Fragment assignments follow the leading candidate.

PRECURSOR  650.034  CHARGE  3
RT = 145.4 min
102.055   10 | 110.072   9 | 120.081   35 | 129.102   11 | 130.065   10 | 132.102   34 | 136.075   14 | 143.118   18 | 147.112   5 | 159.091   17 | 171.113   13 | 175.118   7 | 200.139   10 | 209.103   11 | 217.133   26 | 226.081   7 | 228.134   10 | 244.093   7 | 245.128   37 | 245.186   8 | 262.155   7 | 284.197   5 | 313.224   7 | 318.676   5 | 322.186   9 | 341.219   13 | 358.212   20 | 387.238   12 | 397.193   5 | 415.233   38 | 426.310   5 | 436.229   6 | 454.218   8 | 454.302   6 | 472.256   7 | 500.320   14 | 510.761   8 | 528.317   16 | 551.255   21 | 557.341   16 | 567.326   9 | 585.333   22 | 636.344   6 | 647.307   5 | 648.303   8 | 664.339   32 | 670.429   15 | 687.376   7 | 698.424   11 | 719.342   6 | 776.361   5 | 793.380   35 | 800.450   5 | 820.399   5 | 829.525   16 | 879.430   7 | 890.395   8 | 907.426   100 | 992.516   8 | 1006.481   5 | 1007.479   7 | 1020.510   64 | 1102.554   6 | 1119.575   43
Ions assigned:
- 102.055: imm E
- 110.072: imm H
- 120.081: imm F
- 132.102: y_1
- 143.118: int LG-CO
- 171.113: int LG
- 200.139: int LN-CO
- 209.103: b_2
- 217.133: int PF-CO
- 226.081: int EN-H2O
- 228.134: int LN
- 244.093: int EN
- 245.128: int PF
- 245.186: y_2
- 284.197: y_3-H2O
- 322.186: b_3
- 341.219: int LGIG
- 358.212: int PFL
- 397.193: b_7 2+
- 415.233: int PFLG
- 436.229: b_4
- 454.218: b_8 2+
- 510.761: b_9 2+
- 528.317: int PFLGI
- 551.255: b_5
- 636.344: a_6
- 647.307: b_6-NH3
- 664.339: b_6
- 776.361: b_7-NH3
- 793.380: b_7
- 829.525: y_8
- 879.430: a_8
- 890.395: b_8-NH3
- 907.426: b_8
- 992.516: a_9
- 1020.510: b_9
- 1102.554: b_10-NH3
- 1119.575: b_10
Call: AHLNDLENIVPFLGIGLL
Confidence in the match: 99%
Not ruled out: n/a
Matched intensity: 75%
Bonds covered: 11 of 17
Observed mass: 1947.080 Da

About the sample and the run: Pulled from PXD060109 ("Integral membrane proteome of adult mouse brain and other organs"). Biological source: Mus musculus. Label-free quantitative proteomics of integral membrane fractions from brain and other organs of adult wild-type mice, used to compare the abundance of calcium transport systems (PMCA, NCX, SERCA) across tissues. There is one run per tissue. Experimental condition: genotype: wild type; material: spleen; extract: integral membrane fraction (carbonate-extracted); time: adult. enzyme=trypsin.